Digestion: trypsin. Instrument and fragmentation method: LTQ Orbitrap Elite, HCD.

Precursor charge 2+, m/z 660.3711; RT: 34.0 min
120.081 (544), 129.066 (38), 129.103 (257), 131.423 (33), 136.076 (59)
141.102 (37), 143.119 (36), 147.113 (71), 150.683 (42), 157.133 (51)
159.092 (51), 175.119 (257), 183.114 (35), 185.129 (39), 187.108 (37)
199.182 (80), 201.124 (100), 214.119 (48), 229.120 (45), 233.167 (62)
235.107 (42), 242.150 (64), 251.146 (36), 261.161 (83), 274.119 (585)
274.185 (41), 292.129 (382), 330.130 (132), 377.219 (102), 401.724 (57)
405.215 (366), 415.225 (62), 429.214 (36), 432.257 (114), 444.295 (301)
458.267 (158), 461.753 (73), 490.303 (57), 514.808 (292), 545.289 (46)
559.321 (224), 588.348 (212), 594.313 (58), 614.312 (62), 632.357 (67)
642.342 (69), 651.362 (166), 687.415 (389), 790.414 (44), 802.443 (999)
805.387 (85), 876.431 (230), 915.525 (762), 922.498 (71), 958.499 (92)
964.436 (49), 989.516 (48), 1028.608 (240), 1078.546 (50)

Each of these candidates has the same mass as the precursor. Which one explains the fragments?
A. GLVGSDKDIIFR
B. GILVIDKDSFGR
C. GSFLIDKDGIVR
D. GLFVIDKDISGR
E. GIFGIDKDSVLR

Best fit: C
Ion matches (b and y): 1 for A, 1 for B, 14 for C, 3 for D and 1 for E.

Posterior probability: 0.99
Fragment ions:
120.081: imm F
175.119: y1
201.124: int. ID-CO
229.120: int. ID
233.167: int. FL-CO
235.107: int. SF
261.161: int. FL
274.119: b3-H2O
274.185: y2
292.129: b3
377.219: a4
401.724: y7(2+)
405.215: b4
444.295: y4
458.267: y8(2+)
514.808: y9(2+)
559.321: y5
588.348: y10(2+)
651.362: prec-H2O(2+)
687.415: y6
802.443: y7
915.525: y8
1028.608: y9